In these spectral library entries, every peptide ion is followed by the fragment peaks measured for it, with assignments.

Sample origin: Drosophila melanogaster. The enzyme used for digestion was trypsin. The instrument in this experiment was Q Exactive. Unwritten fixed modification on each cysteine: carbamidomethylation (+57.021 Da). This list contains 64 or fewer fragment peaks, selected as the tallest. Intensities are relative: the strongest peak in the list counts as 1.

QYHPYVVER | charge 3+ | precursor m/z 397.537
* (84.045 0.25) = imm E-18
* (84.081 0.29)
* (85.011 0.29)
* (86.097 0.63)
* (92.017 0.34)
* (101.071 0.12) = a1
* (103.021 0.10)
* (110.071 0.95) = imm H
* (115.021 0.09)
* (116.071 0.12)
* (120.081 0.11)
* (129.102 0.29)
* (130.086 0.07)
* (136.076 0.32) = imm Y
* (147.113 0.09)
* (160.042 0.23)
* (175.119 0.66) = y1
* (176.020 0.20)
* (178.053 0.28)
* (185.164 0.20)
* (186.058 0.10)
* (187.042 0.31)
* (194.030 0.08)
* (202.118 0.07) = y3^2
* (205.053 0.10)
* (210.025 0.20)
* (212.041 0.09)
* (221.960 0.13)
* (233.128 0.39) = internal PY-28
* (239.971 0.08)
* (247.107 0.08)
* (253.986 0.10)
* (261.123 0.12) = internal PY
* (269.124 0.07)
* (272.172 0.11)
* (274.116 0.18) = b2-18
* (279.026 0.15)
* (287.134 0.10) = y2-17
* (291.665 0.26)
* (292.015 0.08)
* (295.039 0.07)
* (301.128 0.09) = internal YH
* (304.161 0.46) = y2
* (322.152 0.27)
* (322.645 0.34)
* (371.238 0.08)
* (381.711 0.12) = y6^2
* (384.165 0.20)
* (403.230 1.00) = y3
* (411.177 0.27) = b3-18
* (411.238 0.08)
* (412.160 0.58) = b3-17
* (429.187 0.10) = b3
* (494.232 0.07)
* (502.297 0.64) = y4
* (509.215 0.12) = b4-17
* (582.325 0.25)
* (607.314 0.08)
* (644.282 0.22)
* (665.358 0.29) = y5
* (672.275 0.31) = b5-17
* (743.350 0.07)
* (762.413 0.57) = y6
* (771.346 0.09) = b6-17
Certainty: very high

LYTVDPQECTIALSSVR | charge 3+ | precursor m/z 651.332
* (134.993 0.09)
* (136.076 0.41) = imm Y
* (147.112 0.05)
* (153.004 0.06)
* (157.133 0.06) = internal IA-28
* (159.112 0.09)
* (160.043 0.05)
* (173.128 0.08) = internal TV-28
* (175.119 0.14) = y1
* (176.020 0.06)
* (178.053 0.28)
* (183.113 0.05) = internal TV-18
* (185.129 0.05) = internal IA
* (187.144 0.05) = internal TI-28
* (199.181 0.05)
* (201.123 0.06) = internal TV
* (210.025 0.72)
* (212.021 0.06)
* (212.041 0.09)
* (215.139 0.04) = internal TI
* (217.082 0.04)
* (226.118 0.20) = internal PQ
* (249.160 0.40) = a2
* (257.162 0.04) = y2-17
* (258.108 0.04) = internal QE
* (265.118 0.05) = internal YT
* (277.155 0.22) = b2
* (316.150 0.09) = internal TVD
* (339.165 0.11)
* (355.161 0.18) = internal PQE
* (359.028 0.06)
* (360.191 0.11) = b3-18
* (361.220 0.12) = y3
* (378.204 0.12) = b3
* (424.184 0.06)
* (448.251 0.45) = y4
* (459.260 0.06) = b4-18
* (461.203 0.05)
* (470.188 0.09) = internal DPQE
* (486.293 0.06)
* (520.314 0.06)
* (549.760 0.05)
* (558.327 0.05)
* (561.335 0.45) = y5
* (574.288 0.09) = b5-18
* (592.297 0.12) = b5
* (598.233 0.05)
* (614.366 0.05) = y6-18
* (626.338 0.06)
* (632.373 1.00) = y6
* (654.384 0.11)
* (672.342 0.05) = y12-17^2
* (680.841 0.08) = y12^2
* (681.353 0.05)
* (686.402 0.04)
* (745.454 0.32) = y7
* (846.501 0.24) = y8
* (897.514 0.07)
* (928.440 0.05) = b8-18
* (946.457 0.06) = b8
* (1006.536 0.17) = y9
* (1135.587 0.13) = y10
* (1189.518 0.07) = b10-18
* (1207.539 0.05) = b10
Certainty: very high

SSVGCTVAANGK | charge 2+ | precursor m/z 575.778
* (102.055 0.06)
* (110.070 0.02)
* (129.066 0.10)
* (129.102 0.06) = y1-18
* (130.086 0.04) = y1-17
* (133.043 0.11) = imm C(cam)
* (147.076 0.23) = a2
* (147.113 0.03) = y1
* (157.060 0.05) = b2-18
* (157.097 0.05) = internal VG
* (159.113 0.10)
* (175.071 0.41) = b2
* (187.108 0.06) = y2-17
* (204.134 0.11) = y2
* (211.106 0.02)
* (218.059 0.04) = internal GC
* (226.118 0.03) = internal SVG-18
* (228.097 0.03)
* (228.133 0.04)
* (234.089 0.03)
* (244.128 0.03) = internal SVG
* (256.103 0.03)
* (256.129 0.42) = b3-18
* (274.139 0.06) = b3
* (295.138 0.02)
* (301.097 0.03) = internal GCT-18
* (301.150 0.07) = y3-17
* (313.151 0.05) = b4-18
* (317.127 0.06) = internal VGC
* (318.176 0.25) = y3
* (319.105 0.04) = internal GCT
* (331.160 0.08) = b4
* (343.145 0.03)
* (354.176 0.03)
* (356.193 0.03) = internal VAAN
* (372.187 0.05) = y4-17
* (380.192 0.02)
* (382.168 0.02)
* (389.213 0.26) = y4
* (400.165 0.07)
* (401.696 0.03) = y8-18^2
* (410.702 0.07) = y8^2
* (418.173 0.03) = internal VGCT
* (434.237 0.04)
* (443.223 0.08) = y5-17
* (460.250 0.50) = y5
* (471.204 0.03)
* (475.240 0.02)
* (488.744 0.04) = y10^2
* (501.224 0.02)
* (541.209 0.03)
* (542.235 0.04)
* (559.319 0.25) = y6
* (643.336 0.04) = y7-17
* (656.281 0.03)
* (660.366 0.37) = y7
* (768.394 0.06)
* (802.387 0.03) = y8-18
* (803.370 0.04) = y8-17
* (820.397 0.22) = y8
* (859.406 0.05) = y9-18
* (860.394 0.07) = y9-17
* (877.418 1.00) = y9
* (976.485 0.14) = y10
Certainty: very high

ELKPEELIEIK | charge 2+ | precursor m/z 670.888
* (102.055 0.02) = a1
* (103.021 0.05)
* (110.071 0.02)
* (115.021 0.03)
* (120.081 0.03)
* (123.989 0.06)
* (129.102 0.54) = y1-18
* (130.086 0.04) = y1-17
* (134.993 0.05)
* (136.076 0.03)
* (144.048 0.02)
* (147.113 0.08) = y1
* (159.113 0.06)
* (160.043 0.08)
* (175.119 0.02)
* (176.020 0.11)
* (178.053 0.38)
* (179.020 0.02)
* (187.108 0.03)
* (192.014 0.03)
* (192.999 0.02)
* (194.030 0.06)
* (197.128 0.02)
* (205.035 0.03)
* (206.030 0.03)
* (210.025 1.00)
* (212.021 0.05)
* (212.041 0.07)
* (213.123 0.06)
* (215.139 0.06) = a2
* (220.046 0.02)
* (220.926 0.02)
* (226.155 0.04)
* (238.057 0.02)
* (242.186 0.03) = y2-18
* (243.133 0.02) = b2
* (244.165 0.35)
* (250.987 0.02)
* (260.041 0.02)
* (260.196 0.06) = y2
* (262.056 0.06)
* (265.960 0.03)
* (294.029 0.02)
* (327.190 0.05)
* (345.212 0.04)
* (371.229 0.02) = b3
* (398.058 0.06)
* (428.242 0.02) = y7-18^2
* (460.003 0.09)
* (469.228 0.03)
* (485.775 0.02) = y8^2
* (549.824 0.03) = y9^2
* (582.311 0.02)
* (627.369 0.03)
* (653.388 0.08)
* (661.883 0.08) = precursor-18^2
* (711.350 0.06)
* (712.364 0.02)
* (824.431 0.02)
* (839.443 0.03) = b7
* (970.543 0.24) = y8
* (1063.559 0.03) = b9-18
* (1101.611 0.02)
* (1129.590 0.02)
Certainty: very high

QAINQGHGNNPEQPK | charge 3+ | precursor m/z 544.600
* (129.102 0.34) = y1-18
* (132.076 0.10)
* (133.042 0.09)
* (136.076 0.14)
* (147.112 0.20) = y1
* (154.097 0.14)
* (155.081 0.27)
* (172.108 0.24) = a2
* (175.119 0.31)
* (182.093 0.18) = b2-18
* (195.088 0.14) = internal GH
* (200.102 0.13) = b2
* (226.155 0.15) = y2-18
* (228.134 0.08) = internal IN
* (237.607 0.07)
* (244.165 1.00) = y2
* (246.813 0.07)
* (252.109 0.07) = internal GHG
* (268.165 0.13)
* (299.662 0.14) = y5^2
* (339.142 0.10)
* (339.657 0.07)
* (352.184 0.15)
* (354.213 0.08) = y3-18
* (355.160 0.18) = internal PEQ
* (355.198 0.15) = y3-17
* (365.183 0.08)
* (372.223 0.09) = y3
* (449.861 0.23)
* (451.713 0.13) = b9-18^2
* (456.259 0.11)
* (501.271 0.07) = y4
* (508.735 0.24) = b10-18^2
* (510.747 0.18) = y9^2
* (522.232 0.08)
* (527.330 0.13)
* (528.314 0.11)
* (532.926 0.24)
* (533.252 0.13)
* (538.598 0.40) = precursor-18^3
* (539.258 0.23) = y10^2
* (594.294 0.18) = b6-18
* (594.775 0.22) = y11-17^2
* (598.320 0.35) = y5
* (603.274 0.08)
* (608.275 0.10)
* (621.786 0.13) = b12-18^2
* (643.287 0.14)
* (651.797 0.20) = y12-17^2
* (660.309 0.33) = y12^2
* (666.302 0.09)
* (685.813 0.13) = b13-18^2
* (716.853 0.10) = y13^2
* (722.317 0.10)
* (723.303 0.07)
* (752.866 0.10)
* (826.412 0.09) = y7
* (835.367 0.09)
* (883.422 0.32) = y8
* (1016.459 0.09) = b10-18
* (1076.446 0.10)
* (1077.517 0.12) = y10
* (1539.523 0.08)
* (1641.479 0.09)
Certainty: very high